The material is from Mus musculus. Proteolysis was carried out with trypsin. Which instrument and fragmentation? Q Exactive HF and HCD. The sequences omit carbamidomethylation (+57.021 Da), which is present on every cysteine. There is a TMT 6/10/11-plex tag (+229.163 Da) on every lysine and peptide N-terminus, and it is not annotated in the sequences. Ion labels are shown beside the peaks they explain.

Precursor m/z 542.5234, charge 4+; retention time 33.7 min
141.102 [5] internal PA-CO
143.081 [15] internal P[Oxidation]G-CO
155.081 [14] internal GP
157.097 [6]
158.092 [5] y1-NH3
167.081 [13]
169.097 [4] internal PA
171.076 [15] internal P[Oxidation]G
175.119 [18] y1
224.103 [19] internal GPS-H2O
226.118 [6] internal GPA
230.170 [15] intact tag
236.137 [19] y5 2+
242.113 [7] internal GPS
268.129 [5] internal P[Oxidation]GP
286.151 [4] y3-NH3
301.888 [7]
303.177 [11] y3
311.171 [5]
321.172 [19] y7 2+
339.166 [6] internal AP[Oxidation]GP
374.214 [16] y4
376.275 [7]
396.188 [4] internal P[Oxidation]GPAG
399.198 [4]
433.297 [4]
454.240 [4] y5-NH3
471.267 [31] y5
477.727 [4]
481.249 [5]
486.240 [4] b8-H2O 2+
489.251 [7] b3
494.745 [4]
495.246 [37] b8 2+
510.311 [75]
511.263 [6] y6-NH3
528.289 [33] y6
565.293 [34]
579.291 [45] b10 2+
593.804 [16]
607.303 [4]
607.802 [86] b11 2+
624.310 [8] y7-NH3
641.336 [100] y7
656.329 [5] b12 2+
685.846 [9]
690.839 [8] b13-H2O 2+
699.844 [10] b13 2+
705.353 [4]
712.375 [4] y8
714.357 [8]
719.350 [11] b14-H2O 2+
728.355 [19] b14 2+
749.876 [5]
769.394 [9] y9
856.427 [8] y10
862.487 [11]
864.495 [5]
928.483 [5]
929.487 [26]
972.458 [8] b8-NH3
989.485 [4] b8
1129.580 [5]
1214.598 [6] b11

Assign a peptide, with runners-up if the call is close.
SGDRGETGPAGPSGAP[Oxidation]GPAGAR
Chance of being right: 90%

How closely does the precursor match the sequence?
The theoretical value, m/z 542.5227, yields a relative error of +1.3 ppm.

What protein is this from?
Collagen alpha-1(III) chain (Col3a1, P08121), residues 1060 to 1081.

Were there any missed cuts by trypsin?
Cleavage was missed after R4, for a total of 1.

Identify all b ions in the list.
b3, b8, b10, b11, b12, b13 and b14.